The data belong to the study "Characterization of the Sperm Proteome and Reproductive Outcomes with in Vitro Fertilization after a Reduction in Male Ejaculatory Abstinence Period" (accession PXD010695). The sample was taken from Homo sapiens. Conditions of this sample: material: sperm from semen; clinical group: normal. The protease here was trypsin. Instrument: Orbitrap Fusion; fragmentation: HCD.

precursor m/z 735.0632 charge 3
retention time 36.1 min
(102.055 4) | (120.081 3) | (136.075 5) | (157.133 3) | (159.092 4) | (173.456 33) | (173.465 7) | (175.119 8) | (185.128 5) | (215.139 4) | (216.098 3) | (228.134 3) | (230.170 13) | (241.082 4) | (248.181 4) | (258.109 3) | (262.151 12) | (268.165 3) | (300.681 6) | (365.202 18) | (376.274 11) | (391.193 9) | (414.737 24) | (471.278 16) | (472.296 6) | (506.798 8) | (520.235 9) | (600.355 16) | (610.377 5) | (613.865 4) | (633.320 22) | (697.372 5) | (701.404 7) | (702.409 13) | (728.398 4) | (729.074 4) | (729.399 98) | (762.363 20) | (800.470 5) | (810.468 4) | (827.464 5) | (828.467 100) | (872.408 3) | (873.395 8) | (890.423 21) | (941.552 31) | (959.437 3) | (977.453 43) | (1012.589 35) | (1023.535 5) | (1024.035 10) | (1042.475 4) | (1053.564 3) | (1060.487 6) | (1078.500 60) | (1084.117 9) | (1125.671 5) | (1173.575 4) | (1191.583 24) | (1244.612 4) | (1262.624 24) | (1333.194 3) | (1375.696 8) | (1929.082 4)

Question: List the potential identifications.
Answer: [TMT6plex]-ELQEVIALTSQELEESR 99%

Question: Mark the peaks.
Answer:
mz,ion
175.119,y(1)
262.151,y(2)
391.193,y(3)
520.235,y(4)
633.320,y(5)
762.363,y(6)
890.423,y(7)
977.453,y(8)
1078.500,y(9)
1191.583,y(10)
1262.624,y(11)
1375.696,y(12)
472.296,b(2)
600.355,b(3)
729.399,b(4)
828.467,b(5)
941.552,b(6)
1012.589,b(7)
1125.671,b(8)
872.408,y(7)-H2O
873.395,y(7)-NH3
959.437,y(8)-H2O
1060.487,y(9)-H2O
1173.575,y(10)-H2O
1244.612,y(11)-H2O
701.404,a(4)
800.470,a(5)
157.133,internal IA-CO
185.128,internal IA
215.139,internal LT
216.098,internal SQ
258.109,internal QE
102.055,imm(E)
230.170,cleaved tag

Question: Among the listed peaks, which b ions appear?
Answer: b2, b3, b4, b5, b6, b7 and b8.

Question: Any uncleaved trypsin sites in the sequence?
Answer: Count: 0.

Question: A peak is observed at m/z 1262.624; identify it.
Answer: The peak at m/z 1262.624 belongs to y(11), i.e. the last 11 residues (ALTSQELEESR), charge 1+.

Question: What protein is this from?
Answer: Golgin subfamily A member 3 (GOLGA3, Q08378), residues 1064 to 1080.